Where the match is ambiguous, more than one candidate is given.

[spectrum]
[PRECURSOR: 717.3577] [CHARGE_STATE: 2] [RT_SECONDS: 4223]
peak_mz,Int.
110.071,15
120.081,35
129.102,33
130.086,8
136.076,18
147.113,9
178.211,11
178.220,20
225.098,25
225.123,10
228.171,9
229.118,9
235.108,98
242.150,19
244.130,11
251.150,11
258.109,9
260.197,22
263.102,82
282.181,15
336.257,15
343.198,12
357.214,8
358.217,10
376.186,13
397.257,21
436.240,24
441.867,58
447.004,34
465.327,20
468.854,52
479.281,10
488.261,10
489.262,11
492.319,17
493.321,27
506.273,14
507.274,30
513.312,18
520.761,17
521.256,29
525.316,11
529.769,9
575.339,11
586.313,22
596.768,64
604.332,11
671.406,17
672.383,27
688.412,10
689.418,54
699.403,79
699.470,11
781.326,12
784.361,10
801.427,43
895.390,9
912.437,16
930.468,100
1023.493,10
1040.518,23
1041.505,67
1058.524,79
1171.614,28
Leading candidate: DFIQEEFQHLK (confident)
Modified residues: none; Calculated monoisotopic mass: 1432.6987 Da; Share of listed intensity explained: 51%
Fragment assignments:
- 930.468: y7
- 235.108: a2
- 263.102: b2
- 1058.524: y8
- 1041.505: y8-NH3
- 801.427: y6
- 120.081: F immonium
- 129.102: y1-H2O
- 521.256: y8-NH3++
- 1171.614: y9
- 672.383: y5
- 1040.518: y8-H2O
- 260.197: y2
- 586.313: y9++
- 397.257: y3
- 242.150: internal IQ
- 520.761: y8-H2O++
- 110.071: H immonium
- 376.186: b3
- 251.150: internal HL
- 525.316: y4
- 258.109: internal QE
- 529.769: y8++
- 147.113: y1
- 130.086: y1-NH3

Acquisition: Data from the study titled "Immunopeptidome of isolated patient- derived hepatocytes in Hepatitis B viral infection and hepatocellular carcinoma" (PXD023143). Species sampled: Homo sapiens. Sample details: extract: HLA-I bound peptides (immunoprecipitation). Proteolytic digestion was not part of the sample preparation. Measured on Orbitrap Fusion Lumos (HCD).